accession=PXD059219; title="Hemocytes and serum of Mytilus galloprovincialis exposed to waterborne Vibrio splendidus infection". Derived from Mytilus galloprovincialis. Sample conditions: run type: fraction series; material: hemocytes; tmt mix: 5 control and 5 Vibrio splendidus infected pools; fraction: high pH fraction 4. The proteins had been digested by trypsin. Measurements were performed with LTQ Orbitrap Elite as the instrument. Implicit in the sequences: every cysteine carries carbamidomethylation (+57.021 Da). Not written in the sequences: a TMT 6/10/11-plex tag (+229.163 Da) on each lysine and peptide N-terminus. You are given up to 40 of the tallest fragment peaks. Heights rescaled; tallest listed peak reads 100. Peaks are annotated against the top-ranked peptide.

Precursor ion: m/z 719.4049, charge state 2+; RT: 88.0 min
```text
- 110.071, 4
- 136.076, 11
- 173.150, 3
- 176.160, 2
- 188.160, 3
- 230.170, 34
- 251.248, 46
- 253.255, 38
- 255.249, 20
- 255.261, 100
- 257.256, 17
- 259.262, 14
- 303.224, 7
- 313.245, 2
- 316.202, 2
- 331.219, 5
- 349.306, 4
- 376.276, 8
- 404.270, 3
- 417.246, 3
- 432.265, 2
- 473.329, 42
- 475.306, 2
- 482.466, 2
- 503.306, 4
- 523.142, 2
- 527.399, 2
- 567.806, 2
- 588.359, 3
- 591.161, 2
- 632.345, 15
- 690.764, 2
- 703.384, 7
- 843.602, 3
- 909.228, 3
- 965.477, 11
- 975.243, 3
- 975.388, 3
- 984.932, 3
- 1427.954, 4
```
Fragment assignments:
cleaved tag	230.170
a1	303.224
b1	331.219
y1	376.276
a2	404.270
b2	432.265
y2	473.329
a3	475.306
b3	503.306
y3	588.359
b4	632.345
b5	703.384
b7	965.477
ID: TTAEAFDPK, probability 99%
Molecular formula: C59[13C]8H106N12[15N]2O20; Calculated mass: 1436.7917 Da; Error: +2.5 ppm; Bonds covered: 8 of 8